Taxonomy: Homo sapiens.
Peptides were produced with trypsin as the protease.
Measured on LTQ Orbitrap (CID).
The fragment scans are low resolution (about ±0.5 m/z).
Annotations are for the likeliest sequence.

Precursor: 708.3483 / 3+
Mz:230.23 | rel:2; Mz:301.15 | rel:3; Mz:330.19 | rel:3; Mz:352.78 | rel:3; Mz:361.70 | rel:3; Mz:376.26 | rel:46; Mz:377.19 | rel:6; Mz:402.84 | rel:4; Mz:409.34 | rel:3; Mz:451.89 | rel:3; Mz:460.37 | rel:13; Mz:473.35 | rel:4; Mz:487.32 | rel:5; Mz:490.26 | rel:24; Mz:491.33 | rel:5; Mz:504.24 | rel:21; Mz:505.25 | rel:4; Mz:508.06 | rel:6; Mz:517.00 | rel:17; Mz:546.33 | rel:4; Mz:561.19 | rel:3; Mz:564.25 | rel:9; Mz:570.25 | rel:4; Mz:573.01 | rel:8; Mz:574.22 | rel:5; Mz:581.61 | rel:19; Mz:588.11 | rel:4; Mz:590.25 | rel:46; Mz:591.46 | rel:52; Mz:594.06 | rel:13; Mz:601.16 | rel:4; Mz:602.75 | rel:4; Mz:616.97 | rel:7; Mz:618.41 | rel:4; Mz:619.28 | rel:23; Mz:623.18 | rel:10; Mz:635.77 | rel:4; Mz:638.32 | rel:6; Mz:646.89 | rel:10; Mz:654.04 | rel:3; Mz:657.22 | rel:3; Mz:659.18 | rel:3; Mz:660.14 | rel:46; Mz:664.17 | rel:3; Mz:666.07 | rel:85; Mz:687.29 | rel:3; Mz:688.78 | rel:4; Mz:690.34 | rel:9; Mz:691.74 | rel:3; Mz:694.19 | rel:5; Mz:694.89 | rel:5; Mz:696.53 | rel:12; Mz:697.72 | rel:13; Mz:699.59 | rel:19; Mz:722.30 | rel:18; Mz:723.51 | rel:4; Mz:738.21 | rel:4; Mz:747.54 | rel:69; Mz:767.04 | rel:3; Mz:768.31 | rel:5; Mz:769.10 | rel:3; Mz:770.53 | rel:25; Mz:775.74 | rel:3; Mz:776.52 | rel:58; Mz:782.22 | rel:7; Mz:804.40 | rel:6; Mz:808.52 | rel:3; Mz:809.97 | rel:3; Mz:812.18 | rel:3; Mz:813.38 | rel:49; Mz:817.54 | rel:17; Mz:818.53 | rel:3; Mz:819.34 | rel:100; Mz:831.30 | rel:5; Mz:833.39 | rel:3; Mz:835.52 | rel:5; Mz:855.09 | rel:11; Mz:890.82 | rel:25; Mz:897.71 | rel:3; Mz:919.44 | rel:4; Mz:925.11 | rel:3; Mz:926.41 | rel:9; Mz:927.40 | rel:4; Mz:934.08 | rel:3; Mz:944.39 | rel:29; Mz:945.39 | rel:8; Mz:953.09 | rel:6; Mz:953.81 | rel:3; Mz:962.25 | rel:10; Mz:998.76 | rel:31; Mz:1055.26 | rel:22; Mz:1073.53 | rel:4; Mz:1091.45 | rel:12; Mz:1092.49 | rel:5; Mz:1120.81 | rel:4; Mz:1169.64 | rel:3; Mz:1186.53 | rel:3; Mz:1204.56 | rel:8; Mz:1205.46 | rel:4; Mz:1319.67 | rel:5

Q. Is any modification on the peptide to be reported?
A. Yes, it bears a TMT 6/10/11-plex tag on K16.

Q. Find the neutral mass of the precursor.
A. Take the m/z, subtract 1.00728, multiply what remains by 3, and you get 2122.023 Da.

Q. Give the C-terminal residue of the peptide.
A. Lysine (K)

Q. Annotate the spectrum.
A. b3 330.19; y1 376.26; y1 isotope 377.19; y6^2 460.37; y2 490.26; y2 isotope 491.33; y7^2 517.00; b5-18 570.25; y8^2 590.25; b10^2 602.75; y3 619.28; y9^2 646.89; b11^2 660.14; b12^2 688.78; y4 747.54; y5 804.40; b7-18 813.38; b14^2 817.54; b7 831.30; y6 919.44; b8-18 926.41; b8 944.39; b8 isotope 945.39; y14^2 962.25; b9 1091.45; b9 isotope 1092.49; b10-18 1186.53; b10 1204.56; b10 isotope 1205.46; b11 1319.67

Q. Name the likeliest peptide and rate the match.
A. TVEEEDQIFLDGQENK(tmt) [very high, 99%]

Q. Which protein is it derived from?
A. Nuclear envelope pore membrane protein POM 121 (POM121, Q96HA1), residues 324 to 339 (other genes whose proteins hold it: 2).